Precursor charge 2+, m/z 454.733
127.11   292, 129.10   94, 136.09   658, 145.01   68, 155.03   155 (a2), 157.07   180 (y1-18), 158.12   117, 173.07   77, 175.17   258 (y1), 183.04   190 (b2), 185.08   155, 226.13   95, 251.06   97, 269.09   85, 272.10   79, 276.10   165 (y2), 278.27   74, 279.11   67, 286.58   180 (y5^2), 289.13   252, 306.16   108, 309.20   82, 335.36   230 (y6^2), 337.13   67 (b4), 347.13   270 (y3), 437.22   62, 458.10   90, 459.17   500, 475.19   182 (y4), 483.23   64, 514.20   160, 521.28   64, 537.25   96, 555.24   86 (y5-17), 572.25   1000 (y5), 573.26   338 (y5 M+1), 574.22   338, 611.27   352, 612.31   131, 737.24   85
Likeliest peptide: (-17.03)-QAGPPQATR, 99%
Formula: C38H61N13O13; Calculated mass: 907.4512 Da; Protein match: Synapsin-1 (Syn1, P09951); Location: 555-563; Measured neutral mass: 907.451 Da; Stretches of unproven order: Q1-A2

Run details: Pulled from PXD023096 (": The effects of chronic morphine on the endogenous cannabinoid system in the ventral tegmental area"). The analysed material came from Rattus norvegicus. Sample conditions: strain: Sprague Dawley; material: ventral tegmental area tissue; extract: RIPA lysate, SDS-PAGE in-gel trypsin digest. Acquired on Orbitrap Fusion Lumos. Fragments were measured at unit resolution, so match them within 0.5 m/z.